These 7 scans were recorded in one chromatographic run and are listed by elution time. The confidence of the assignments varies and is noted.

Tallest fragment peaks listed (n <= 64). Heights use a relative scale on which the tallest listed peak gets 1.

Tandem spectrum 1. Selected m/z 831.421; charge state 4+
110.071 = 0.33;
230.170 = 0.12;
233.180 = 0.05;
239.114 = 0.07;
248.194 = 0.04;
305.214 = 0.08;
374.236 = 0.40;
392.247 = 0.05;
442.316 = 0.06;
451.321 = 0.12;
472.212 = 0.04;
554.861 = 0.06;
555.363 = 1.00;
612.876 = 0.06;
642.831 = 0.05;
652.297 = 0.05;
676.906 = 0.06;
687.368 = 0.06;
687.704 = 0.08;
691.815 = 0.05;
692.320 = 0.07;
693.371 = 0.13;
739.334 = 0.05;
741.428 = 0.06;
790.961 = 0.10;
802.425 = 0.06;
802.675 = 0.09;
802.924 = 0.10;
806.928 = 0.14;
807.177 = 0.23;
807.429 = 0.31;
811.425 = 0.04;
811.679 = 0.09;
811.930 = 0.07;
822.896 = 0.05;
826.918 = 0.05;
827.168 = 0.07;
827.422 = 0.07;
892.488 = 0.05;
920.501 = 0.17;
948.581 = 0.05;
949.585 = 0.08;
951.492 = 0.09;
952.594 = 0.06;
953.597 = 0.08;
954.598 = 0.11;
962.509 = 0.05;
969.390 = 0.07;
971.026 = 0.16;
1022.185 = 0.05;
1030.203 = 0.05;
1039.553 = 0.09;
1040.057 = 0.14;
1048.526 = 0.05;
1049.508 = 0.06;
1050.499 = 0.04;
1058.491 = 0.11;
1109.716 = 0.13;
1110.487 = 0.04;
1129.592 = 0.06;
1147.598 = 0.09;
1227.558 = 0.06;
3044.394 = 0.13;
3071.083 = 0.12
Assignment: (+304.21)-S(+79.97)PTSTNSSVHTGSDVEQDPEK(+304.21)K(+304.21) (confidence 0.95)
Explained peaks: 110.07 immonium H | 239.11 internal HT | 305.21 intact tag | 442.32 y2^2+ | 451.32 y1 | 472.21 b1 | 555.36 y4^2+ | 612.88 y5^2+ | 642.83 b10-H3PO4^2+ | 652.30 b3-H2O | 676.91 y6^2+ | 691.82 b10^2+ | 692.32 b10^2+ isotope | 693.37 y13^3+ | 739.33 b4-H2O | 741.43 y7^2+ | 790.96 y8^2+ | 806.93 precursor-H3PO4^4+ | 807.18 precursor-H3PO4^4+ isotope | 807.43 precursor-H3PO4^4+ 2nd isotope | 822.90 b14-H3PO4^2+ | 826.92 precursor-H2O^4+ | 827.17 precursor-NH3^4+ | 827.42 precursor-NH3^4+ isotope | 920.50 y11^2+ | 962.51 y12-NH3^2+ | 971.03 y12^2+ | 1039.55 y13^2+ | 1040.06 y13^2+ isotope | 1048.53 b8-H3PO4 | 1058.49 b18-H3PO4^2+ | 1109.72 y4 | 1147.60 b9-H3PO4 | 1227.56 b9-H2O

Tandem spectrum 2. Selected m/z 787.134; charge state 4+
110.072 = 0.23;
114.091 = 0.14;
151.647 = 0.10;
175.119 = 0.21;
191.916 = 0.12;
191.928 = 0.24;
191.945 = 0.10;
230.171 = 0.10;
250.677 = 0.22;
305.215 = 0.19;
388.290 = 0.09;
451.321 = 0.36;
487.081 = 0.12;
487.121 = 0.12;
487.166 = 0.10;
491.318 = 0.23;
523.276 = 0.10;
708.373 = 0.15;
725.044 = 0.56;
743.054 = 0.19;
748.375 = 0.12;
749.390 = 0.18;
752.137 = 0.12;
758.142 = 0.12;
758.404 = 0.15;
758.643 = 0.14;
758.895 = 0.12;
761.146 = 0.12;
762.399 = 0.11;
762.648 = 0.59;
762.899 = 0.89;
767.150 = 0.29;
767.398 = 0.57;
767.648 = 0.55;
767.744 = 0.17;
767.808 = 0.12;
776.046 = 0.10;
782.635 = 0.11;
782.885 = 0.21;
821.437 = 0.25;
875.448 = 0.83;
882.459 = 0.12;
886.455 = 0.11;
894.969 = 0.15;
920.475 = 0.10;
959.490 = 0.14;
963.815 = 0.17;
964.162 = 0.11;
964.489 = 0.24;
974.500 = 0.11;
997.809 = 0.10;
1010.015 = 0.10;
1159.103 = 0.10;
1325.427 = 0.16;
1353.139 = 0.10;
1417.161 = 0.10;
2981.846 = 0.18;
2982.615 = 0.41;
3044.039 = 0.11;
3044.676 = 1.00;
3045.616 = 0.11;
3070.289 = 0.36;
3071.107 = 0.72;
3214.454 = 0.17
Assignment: (+304.21)-NSLSDDRLETQSLPSRS(+79.97)PPGTPNHR (confidence 0.75)
Explained peaks: 110.07 immonium H | 175.12 y1 | 305.22 intact tag | 523.28 y4 | 762.65 precursor-H3PO4^4+ | 762.90 precursor-H3PO4^4+ isotope | 782.64 precursor-H2O^4+ | 782.89 precursor-NH3^4+ | 821.44 b5 | 875.45 y8 | 882.46 b13^2+ | 974.50 b15^2+

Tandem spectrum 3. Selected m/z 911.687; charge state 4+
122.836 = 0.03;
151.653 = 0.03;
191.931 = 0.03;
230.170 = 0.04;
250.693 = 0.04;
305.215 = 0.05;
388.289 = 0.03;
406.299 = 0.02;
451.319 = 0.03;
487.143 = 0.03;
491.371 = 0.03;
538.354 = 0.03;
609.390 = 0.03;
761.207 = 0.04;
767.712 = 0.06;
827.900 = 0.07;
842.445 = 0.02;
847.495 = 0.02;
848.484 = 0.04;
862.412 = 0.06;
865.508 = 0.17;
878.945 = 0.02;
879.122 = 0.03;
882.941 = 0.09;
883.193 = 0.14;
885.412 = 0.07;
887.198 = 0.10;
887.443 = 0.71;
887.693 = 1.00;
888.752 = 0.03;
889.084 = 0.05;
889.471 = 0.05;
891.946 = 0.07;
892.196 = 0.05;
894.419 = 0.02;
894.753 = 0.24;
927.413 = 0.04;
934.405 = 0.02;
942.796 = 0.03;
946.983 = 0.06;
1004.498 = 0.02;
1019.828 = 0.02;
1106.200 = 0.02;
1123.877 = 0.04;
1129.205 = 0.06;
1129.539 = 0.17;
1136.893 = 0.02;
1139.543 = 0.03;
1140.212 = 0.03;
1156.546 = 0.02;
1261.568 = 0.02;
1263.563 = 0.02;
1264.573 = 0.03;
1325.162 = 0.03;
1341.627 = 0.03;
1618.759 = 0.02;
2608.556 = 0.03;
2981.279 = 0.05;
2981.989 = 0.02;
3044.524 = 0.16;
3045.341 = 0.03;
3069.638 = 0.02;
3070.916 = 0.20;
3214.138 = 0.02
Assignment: (+304.21)-WTEGGGHS(+79.97)REGVDDQESLRPSNQQASK(+304.21) (confidence 0.45); (+304.21)-WT(+79.97)EGGGHSREGVDDQESLRPSNQQASK(+304.21) (confidence 0.45)
Explained peaks (best match): 305.22 intact tag | 451.32 y1 | 538.35 y2 | 609.39 y3 | 827.90 b13-H3PO4^2+ | 847.50 y5-H2O | 848.48 y5-NH3 | 865.51 y5 | 885.41 b14-H3PO4^2+ | 887.20 precursor-H3PO4^4+ | 934.41 b14^2+

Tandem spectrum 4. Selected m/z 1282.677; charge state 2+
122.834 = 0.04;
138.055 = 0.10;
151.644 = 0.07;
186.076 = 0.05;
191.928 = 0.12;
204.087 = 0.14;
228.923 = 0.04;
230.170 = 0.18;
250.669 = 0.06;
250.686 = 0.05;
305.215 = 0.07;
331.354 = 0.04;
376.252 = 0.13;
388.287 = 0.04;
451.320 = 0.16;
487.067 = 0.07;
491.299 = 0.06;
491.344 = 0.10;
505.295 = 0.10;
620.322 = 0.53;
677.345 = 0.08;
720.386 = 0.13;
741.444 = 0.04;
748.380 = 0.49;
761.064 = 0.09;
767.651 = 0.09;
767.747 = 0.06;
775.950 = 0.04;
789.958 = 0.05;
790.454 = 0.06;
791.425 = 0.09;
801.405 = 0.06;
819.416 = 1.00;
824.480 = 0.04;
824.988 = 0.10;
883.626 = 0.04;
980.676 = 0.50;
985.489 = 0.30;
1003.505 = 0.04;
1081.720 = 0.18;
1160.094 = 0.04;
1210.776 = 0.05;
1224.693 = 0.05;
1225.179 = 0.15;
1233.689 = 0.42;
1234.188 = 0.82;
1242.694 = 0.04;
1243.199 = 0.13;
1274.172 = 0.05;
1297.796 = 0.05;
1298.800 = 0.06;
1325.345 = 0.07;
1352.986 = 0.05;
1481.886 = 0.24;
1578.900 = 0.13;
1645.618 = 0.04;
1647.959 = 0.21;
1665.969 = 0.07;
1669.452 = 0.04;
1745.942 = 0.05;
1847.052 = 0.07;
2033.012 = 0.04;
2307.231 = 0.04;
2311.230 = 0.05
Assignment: (+304.21)-AEDGAAPS(+79.97)PSSETPK(+304.21)K(+304.21) (confidence 0.99)
Explained peaks: 305.22 intact tag | 376.25 b1 | 451.32 y1 | 505.30 b2 | 620.32 b3 | 677.35 b4 | 720.39 a5 | 741.44 y8^2+ | 748.38 b5 | 775.95 y9-H3PO4^2+ | 791.43 a6 | 801.41 b6-H2O | 819.42 b6 | 824.48 y10-H3PO4^2+ | 883.63 y2 | 980.68 y3 | 985.49 b8-H3PO4 | 1081.72 y4 | 1210.78 y5 | 1233.69 precursor-H3PO4^2+ | 1234.19 precursor-H3PO4^2+ isotope | 1274.17 precursor-NH3^2+ | 1297.80 y6 | 1298.80 y6 isotope | 1481.89 y8 | 1647.96 y10-H3PO4 | 1745.94 y10 | 1847.05 y13-H3PO4

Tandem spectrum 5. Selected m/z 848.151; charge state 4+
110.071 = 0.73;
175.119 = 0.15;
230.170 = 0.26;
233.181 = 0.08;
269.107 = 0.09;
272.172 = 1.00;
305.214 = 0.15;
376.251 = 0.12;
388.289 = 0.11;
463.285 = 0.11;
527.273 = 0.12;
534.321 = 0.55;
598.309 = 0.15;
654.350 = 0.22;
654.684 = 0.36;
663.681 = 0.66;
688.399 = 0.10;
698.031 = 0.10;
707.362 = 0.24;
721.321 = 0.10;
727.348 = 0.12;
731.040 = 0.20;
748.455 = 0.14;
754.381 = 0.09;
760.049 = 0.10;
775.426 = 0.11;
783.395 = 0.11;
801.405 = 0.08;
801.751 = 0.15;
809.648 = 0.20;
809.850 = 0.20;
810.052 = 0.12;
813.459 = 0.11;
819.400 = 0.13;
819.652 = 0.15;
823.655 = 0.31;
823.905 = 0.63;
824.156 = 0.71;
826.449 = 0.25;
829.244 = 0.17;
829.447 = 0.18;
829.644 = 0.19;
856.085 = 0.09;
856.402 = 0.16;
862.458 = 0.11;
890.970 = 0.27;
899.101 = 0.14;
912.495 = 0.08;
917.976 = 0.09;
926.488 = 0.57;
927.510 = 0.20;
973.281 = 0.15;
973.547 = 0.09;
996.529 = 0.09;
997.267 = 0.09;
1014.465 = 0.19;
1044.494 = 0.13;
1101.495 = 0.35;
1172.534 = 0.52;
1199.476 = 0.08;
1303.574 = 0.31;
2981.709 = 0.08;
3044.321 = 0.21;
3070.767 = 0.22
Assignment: (+304.21)-ASAPGSSQNK(+304.21)DEAHMASSAEEAWS(+79.97)PR (confidence 0.99)
Explained peaks: 110.07 immonium H | 175.12 y1 | 269.11 internal HM | 272.17 y2 | 305.21 intact tag | 376.25 b1 | 463.29 b2 | 527.27 y4-H3PO4 | 534.32 b3 | 598.31 y5-H3PO4 | 663.68 b14^3+ | 688.40 b5 | 707.36 b15^3+ | 727.35 y6-H3PO4 | 731.04 b16^3+ | 760.05 b17^3+ | 775.43 b6 | 823.66 precursor-H3PO4^4+ | 823.91 precursor-H3PO4^4+ isotope | 824.16 precursor-H3PO4^4+ 2nd isotope | 826.45 b11^2+ | 856.40 y7-H3PO4 | 862.46 b7 | 890.97 b12^2+ | 917.98 b13-NH3^2+ | 926.49 b13^2+ | 1014.47 y9-H3PO4 | 1101.50 y10-H3PO4 | 1172.53 y11-H3PO4 | 1199.48 y10 | 1303.57 y12-H3PO4

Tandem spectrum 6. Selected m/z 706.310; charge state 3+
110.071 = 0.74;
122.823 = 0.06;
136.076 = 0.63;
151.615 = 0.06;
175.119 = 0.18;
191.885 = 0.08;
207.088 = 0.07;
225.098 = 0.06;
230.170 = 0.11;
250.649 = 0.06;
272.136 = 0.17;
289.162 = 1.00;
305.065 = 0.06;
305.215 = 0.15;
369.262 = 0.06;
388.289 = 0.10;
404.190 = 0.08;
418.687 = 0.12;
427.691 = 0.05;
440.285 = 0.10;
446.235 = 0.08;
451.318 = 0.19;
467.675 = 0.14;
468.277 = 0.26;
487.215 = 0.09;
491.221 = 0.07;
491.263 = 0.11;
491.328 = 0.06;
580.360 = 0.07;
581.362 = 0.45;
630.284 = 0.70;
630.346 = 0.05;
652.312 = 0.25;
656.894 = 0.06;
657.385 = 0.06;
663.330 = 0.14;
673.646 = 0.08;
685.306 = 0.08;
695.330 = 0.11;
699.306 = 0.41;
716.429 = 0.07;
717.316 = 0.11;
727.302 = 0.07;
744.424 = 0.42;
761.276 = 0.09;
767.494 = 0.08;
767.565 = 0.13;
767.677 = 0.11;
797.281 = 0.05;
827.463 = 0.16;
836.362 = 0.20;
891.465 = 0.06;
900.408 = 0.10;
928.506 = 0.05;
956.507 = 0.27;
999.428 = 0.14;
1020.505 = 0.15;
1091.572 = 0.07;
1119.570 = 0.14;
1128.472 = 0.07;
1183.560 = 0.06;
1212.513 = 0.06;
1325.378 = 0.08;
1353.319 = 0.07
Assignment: (+304.21)-YLYM(+15.99)EYHS(+79.97)PEDNR (confidence 0.99)
Explained peaks: 110.07 immonium H | 136.08 immonium Y | 175.12 y1 | 272.14 y2-NH3 | 289.16 y2 | 305.07 internal HS(+79.97) | 305.22 intact tag | 404.19 y3 | 418.69 y7-H3PO4^2+ | 440.29 a1 | 467.68 y7^2+ | 468.28 b1 | 581.36 b2 | 630.28 y5 | 673.65 precursor-H3PO4^3+ | 695.33 b8-H3PO4^2+ | 699.31 y6-H3PO4 | 716.43 a3 | 744.42 b3 | 797.28 y6 | 827.46 b4-CH4SO | 836.36 y7-H3PO4 | 891.47 b4 | 956.51 b5-CH4SO | 999.43 y8-H3PO4 | 1020.51 b5 | 1119.57 b6-CH4SO | 1128.47 y9-H3PO4 | 1183.56 b6

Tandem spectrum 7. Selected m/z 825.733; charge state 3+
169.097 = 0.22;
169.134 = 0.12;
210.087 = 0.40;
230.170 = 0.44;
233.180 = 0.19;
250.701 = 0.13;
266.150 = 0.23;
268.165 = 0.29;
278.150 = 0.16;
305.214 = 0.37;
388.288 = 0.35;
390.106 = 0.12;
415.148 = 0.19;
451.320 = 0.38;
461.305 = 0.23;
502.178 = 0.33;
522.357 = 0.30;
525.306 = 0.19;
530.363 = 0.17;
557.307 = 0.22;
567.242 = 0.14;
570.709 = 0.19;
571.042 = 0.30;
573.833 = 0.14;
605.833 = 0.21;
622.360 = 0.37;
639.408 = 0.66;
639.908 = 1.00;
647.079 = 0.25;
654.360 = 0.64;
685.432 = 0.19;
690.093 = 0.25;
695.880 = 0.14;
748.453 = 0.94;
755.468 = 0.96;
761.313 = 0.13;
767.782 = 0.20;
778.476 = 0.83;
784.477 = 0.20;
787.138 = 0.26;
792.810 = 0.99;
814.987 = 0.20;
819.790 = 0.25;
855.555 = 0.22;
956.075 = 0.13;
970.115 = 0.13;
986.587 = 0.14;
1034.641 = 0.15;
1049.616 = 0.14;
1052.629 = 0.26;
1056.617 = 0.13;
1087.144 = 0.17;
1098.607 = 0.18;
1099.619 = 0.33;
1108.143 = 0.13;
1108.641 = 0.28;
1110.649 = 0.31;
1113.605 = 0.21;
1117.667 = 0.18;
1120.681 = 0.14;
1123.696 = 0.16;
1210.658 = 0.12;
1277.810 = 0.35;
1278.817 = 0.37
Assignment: (+42.01)-SSDTSPAVVTT(+79.97)PPPPSM(+15.99)PHK(+304.21) (confidence 0.30); (+42.01)-SSDTS(+79.97)PAVVTTPPPPSM(+15.99)PHK(+304.21) (confidence 0.25); (+42.01)-SSDT(+79.97)SPAVVTTPPPPSM(+15.99)PHK(+304.21) (confidence 0.10); (+42.01)-SS(+79.97)DTSPAVVTTPPPPSM(+15.99)PHK(+304.21) (confidence 0.10)
Explained peaks (best match): 305.21 intact tag | 415.15 b4-H2O | 451.32 y1 | 502.18 b5-H2O | 525.31 y7-CH4SO^2+ | 557.31 y7^2+ | 573.83 y8-CH4SO^2+ | 605.83 y8^2+ | 622.36 y9-CH4SO^2+ | 654.36 y9^2+ | 685.43 y3 | 695.88 y10-H3PO4^2+ | 1113.61 y7 | 1210.66 y8

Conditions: Source species: Mus musculus. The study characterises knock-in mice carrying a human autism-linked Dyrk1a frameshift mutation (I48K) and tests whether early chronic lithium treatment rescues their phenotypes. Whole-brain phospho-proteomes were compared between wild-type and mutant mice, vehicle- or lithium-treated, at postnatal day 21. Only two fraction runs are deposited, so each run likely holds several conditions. Experimental condition: material: whole brain; time: postnatal day 21; extract: phosphopeptide immunoaffinity enrichment. The protease used was trypsin. The measurements used Orbitrap Fusion as the mass spectrometer and HCD for fragmentation.